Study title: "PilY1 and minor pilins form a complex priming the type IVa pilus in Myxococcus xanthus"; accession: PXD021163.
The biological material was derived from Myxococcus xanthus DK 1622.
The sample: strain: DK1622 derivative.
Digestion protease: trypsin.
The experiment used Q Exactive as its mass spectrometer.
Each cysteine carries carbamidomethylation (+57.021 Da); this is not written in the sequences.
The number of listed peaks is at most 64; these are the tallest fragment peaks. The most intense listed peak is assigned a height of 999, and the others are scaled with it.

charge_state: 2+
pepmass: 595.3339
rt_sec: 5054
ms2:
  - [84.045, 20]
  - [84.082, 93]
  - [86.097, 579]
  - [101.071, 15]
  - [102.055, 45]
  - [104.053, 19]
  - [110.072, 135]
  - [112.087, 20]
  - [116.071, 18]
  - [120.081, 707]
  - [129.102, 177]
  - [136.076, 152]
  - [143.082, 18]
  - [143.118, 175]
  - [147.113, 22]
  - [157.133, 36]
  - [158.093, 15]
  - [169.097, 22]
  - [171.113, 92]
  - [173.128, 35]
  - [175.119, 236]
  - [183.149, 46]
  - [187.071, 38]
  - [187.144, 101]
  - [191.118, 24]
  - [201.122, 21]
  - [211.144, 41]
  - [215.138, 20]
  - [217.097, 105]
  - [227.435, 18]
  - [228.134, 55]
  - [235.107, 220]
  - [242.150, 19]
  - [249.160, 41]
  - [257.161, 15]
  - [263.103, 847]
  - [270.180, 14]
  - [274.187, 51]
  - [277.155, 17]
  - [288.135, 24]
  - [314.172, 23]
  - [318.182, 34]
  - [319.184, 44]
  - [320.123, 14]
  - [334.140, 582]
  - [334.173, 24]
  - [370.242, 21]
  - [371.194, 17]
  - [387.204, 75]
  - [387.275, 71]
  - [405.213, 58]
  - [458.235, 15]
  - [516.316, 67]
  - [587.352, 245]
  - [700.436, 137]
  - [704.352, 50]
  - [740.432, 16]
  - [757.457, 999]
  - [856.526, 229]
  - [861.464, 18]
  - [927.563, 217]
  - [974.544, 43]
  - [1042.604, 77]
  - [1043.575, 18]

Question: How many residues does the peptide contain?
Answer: 11 residues.

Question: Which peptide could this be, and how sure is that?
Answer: FDAVGLAELVR
ID confidence: confident

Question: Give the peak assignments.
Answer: 175.119 (y1) | 274.187 (y2) | 387.275 (y3) | 516.316 (y4) | 587.352 (y5) | 700.436 (y6) | 757.457 (y7) | 856.526 (y8) | 927.563 (y9) | 263.103 (b2) | 334.140 (b3) | 158.093 (y1-NH3) | 257.161 (y2-NH3) | 370.242 (y3-NH3) | 740.432 (y7-NH3) | 235.107 (a2) | 143.118 (int AV-CO) | 171.113 (int AV) | 187.071 (int DA) | 228.134 (int AVG) | 242.150 (int GLA) | 270.180 (int VGL) | 314.172 (int LAE) | 371.194 (int GLAE) | 84.045 (Imm-E-H2O) | 86.097 (Imm-L/I) | 102.055 (Imm-E) | 112.087 (Imm-R-NH3) | 120.081 (Imm-F)

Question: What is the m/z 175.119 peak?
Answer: The signal at m/z 175.119 is annotated y1: the last residue (R), charge 1+.

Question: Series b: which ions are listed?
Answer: b2 and b3.

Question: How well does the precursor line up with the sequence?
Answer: We calculate m/z 595.3324, so the error is +2.5 ppm.